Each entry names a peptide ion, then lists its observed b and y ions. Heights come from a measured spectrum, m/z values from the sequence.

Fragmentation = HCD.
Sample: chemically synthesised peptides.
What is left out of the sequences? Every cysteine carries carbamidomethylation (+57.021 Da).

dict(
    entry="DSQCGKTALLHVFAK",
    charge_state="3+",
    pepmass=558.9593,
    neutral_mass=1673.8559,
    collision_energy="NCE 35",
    mzs=[147.113, 183.113, 203.066, 218.150, 301.176, 331.125, 357.719, 365.218, 414.261, 424.682, 464.287, 491.155, 500.303, 592.861, 601.346, 606.296, 655.830, 672.876, 676.272, 714.430, 736.906, 764.882, 777.320, 827.514, 848.357, 898.551, 961.441, 999.599, 1074.525],
    intensities=[999, 60, 330, 410, 609, 80, 260, 869, 160, 50, 639, 80, 80, 180, 909, 480, 190, 599, 70, 509, 120, 70, 80, 270, 240, 130, 230, 290, 190],
    ann=["y(1)", "y(3)^2+", "b(2)", "y(2)", "y(5)^2+", "b(3)", "y(6)^2+", "y(3)", "y(7)^2+", "b(8)^2+", "y(4)", "b(4)", "y(9)^2+", "y(11)^2+", "y(5)", "b(11)^2+", "b(12)^2+", "y(12)^2+", "b(6)", "y(6)", "y(13)^2+", "b(14)^2+", "b(7)", "y(7)", "b(8)", "y(8)", "b(9)", "y(9)", "b(10)"]
)

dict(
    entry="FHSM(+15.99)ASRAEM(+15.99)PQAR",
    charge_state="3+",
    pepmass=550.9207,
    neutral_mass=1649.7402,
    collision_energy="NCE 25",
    mzs=[285.135, 372.167, 471.267, 517.230, 531.261, 566.780, 590.747, 618.303, 640.298, 683.814, 752.343],
    intensities=[430, 30, 20, 10, 20, 30, 20, 10, 90, 999, 20],
    ann=["b(2)", "b(3)", "y(4)", "b(9)^2+", "y(9)^2+", "y(10)^2+", "b(10)^2+", "y(5)", "y(11)^2+", "y(12)^2+", "y(13)^2+"]
)

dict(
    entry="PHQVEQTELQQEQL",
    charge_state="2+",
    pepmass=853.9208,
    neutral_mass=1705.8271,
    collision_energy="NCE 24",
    mzs=[132.102, 235.119, 260.160, 363.178, 389.203, 462.246, 475.222, 517.262, 531.764, 591.289, 595.794, 645.320, 659.823, 719.347, 724.344, 758.404, 788.374, 820.395, 887.447, 949.437, 988.495, 1062.521, 1116.553, 1190.580, 1245.596, 1318.639, 1447.681],
    intensities=[30, 140, 460, 120, 190, 190, 70, 250, 50, 210, 170, 210, 300, 290, 719, 140, 999, 190, 50, 430, 50, 589, 40, 659, 30, 310, 430],
    ann=["y(1)", "b(2)", "y(2)", "b(3)", "y(3)", "b(4)", "b(8)^2+", "y(4)", "b(9)^2+", "b(5)", "b(10)^2+", "y(5)", "b(11)^2+", "b(6)", "b(12)^2+", "y(6)", "b(13)^2+", "b(7)", "y(7)", "b(8)", "y(8)", "b(9)", "y(9)", "b(10)", "y(10)", "b(11)", "b(12)"]
)

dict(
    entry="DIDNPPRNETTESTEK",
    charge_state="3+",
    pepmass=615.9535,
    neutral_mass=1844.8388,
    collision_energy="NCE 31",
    mzs=[147.113, 229.118, 276.155, 344.145, 377.203, 458.188, 464.235, 593.278, 597.784, 646.310, 694.325, 694.836, 751.858, 795.373, 809.371, 924.416],
    intensities=[70, 200, 40, 90, 40, 20, 90, 20, 30, 190, 60, 999, 529, 40, 839, 10],
    ann=["y(1)", "b(2)", "y(2)", "b(3)", "y(3)", "b(4)", "y(4)", "y(5)", "y(10)^2+", "y(11)^2+", "y(6)", "y(12)^2+", "y(13)^2+", "y(7)", "y(14)^2+", "y(8)"]
)

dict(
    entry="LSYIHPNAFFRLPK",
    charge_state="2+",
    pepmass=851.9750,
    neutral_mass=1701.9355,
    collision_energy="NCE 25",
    mzs=[147.113, 244.166, 364.187, 477.271, 545.314, 613.843, 614.330, 670.385, 673.854, 730.396, 751.917, 795.433, 1089.620, 1226.679, 1459.784],
    intensities=[60, 50, 90, 50, 40, 260, 450, 80, 40, 110, 70, 90, 999, 260, 50],
    ann=["y(1)", "y(2)", "b(3)", "b(4)", "y(9)^2+", "y(10)^2+", "b(5)", "y(11)^2+", "b(11)^2+", "b(12)^2+", "y(12)^2+", "y(13)^2+", "y(9)", "y(10)", "b(12)"]
)